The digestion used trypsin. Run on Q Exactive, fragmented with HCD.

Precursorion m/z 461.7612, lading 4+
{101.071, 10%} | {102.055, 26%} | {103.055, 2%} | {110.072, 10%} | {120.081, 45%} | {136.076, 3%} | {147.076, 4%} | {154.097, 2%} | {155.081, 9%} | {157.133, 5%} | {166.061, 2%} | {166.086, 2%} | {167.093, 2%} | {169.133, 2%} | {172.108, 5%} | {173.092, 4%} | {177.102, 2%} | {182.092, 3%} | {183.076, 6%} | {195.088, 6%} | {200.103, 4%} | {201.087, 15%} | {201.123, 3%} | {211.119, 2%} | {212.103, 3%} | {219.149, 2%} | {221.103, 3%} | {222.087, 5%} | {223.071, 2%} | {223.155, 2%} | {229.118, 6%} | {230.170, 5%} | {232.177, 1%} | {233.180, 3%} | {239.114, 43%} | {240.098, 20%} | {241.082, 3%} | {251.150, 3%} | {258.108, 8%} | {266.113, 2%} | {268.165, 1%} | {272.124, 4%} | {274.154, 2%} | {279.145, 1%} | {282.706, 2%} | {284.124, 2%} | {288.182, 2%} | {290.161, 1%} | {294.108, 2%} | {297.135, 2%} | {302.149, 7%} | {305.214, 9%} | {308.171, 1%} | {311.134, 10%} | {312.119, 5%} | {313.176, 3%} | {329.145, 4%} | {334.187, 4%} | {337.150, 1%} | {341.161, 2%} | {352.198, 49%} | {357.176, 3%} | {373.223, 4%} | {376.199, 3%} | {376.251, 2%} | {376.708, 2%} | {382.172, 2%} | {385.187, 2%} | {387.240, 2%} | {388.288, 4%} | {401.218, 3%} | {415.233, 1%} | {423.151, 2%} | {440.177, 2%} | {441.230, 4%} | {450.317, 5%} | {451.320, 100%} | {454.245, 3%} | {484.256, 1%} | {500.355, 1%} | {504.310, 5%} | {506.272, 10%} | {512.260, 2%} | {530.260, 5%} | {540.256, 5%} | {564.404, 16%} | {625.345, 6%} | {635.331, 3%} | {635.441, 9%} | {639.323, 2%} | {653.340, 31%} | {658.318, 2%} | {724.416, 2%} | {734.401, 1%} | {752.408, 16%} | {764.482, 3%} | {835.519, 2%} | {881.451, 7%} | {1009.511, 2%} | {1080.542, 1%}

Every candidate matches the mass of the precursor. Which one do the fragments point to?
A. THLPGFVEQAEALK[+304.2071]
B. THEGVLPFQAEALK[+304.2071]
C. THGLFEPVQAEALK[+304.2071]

A; THLPGFVEQAEALK[+304.2071].

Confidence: 99%
Peak assignments:
mz,ion
451.320,y1
564.404,y2
282.706,y2^2
635.441,y3
764.482,y4
835.519,y5
239.114,b2
352.198,b3
506.272,b5
653.340,b6
752.408,b7
376.708,b7^2
881.451,b8
441.230,b8^2
1009.511,b9
1080.542,b10
221.103,b2-H2O
334.187,b3-H2O
635.331,b6-H2O
734.401,b7-H2O
211.119,a2
625.345,a6
724.416,a7
155.081,int(PG)
172.108,int(QA-CO)
173.092,int(AE-CO)
183.076,int(AE-H2O)
200.103,int(QA)
201.087,int(AE)
201.123,int(VE-CO)
223.155,int(HL-CO)
229.118,int(VE)
240.098,int(EQ-H2O)
251.150,int(HL)
258.108,int(EQ)
268.165,int(LPG)
272.124,int(AEA)
302.149,int(PGF)
311.134,int(EQA-H2O)
329.145,int(EQA)
357.176,int(VEQ)
401.218,int(PGFV)
415.233,int(LPGF)
530.260,int(PGFVE)
658.318,int(PGFVEQ)
101.071,Q immonium
102.055,E immonium
110.072,H immonium
120.081,F immonium
305.214,tag ion